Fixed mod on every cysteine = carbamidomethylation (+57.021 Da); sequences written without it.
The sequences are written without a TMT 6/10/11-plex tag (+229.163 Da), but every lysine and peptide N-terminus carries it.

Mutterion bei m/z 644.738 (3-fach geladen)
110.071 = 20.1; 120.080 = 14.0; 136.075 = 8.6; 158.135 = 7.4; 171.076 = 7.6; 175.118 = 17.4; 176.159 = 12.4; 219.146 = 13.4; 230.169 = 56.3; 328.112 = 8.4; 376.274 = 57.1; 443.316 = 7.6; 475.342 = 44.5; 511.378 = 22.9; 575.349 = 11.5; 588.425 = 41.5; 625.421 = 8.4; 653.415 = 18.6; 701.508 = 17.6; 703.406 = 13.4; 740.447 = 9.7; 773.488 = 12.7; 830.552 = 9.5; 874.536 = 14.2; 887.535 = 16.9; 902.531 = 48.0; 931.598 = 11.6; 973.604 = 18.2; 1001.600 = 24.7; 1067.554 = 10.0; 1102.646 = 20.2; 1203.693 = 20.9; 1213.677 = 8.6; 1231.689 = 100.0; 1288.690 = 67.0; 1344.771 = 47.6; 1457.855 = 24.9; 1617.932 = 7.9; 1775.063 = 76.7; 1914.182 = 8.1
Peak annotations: 376.274 y(1) +K; 475.342 y(2) +V; 588.425 y(3) +L; 701.508 y(4) +I; 830.552 y(5) +E; 931.598 y(6) +T; 773.488 b(3) +GKE; 902.531 b(4) +E; 1001.600 b(5) +V; 1102.646 b(6) +T; 1231.689 b(7) +E; 1344.771 b(8) +I; 1457.855 b(9) +L; 1213.677 b(7)-18; 874.536 a(4); 973.604 a(5); 1203.693 a(7); 230.169 cleaved tag
Assignment: GKEEVTEILVK (prob. 0.99)
Mods: only the fixed ones; Elemental formula: C79[13C]12H157N16[15N]3O25; Theoretical neutral mass: 1931.1912 Da; Matched intensity: 60%; Bond coverage: 8 of 10; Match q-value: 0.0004; Neutral mass: 1931.192 Da; Order not shown by the fragments: G1-E3

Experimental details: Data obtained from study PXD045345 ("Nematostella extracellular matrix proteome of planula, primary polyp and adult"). Organism: Nematostella vectensis. Conditions of this sample: material: decellularized mesoglea (extracellular matrix). Digestion of the proteins employed trypsin. Measured on Q Exactive.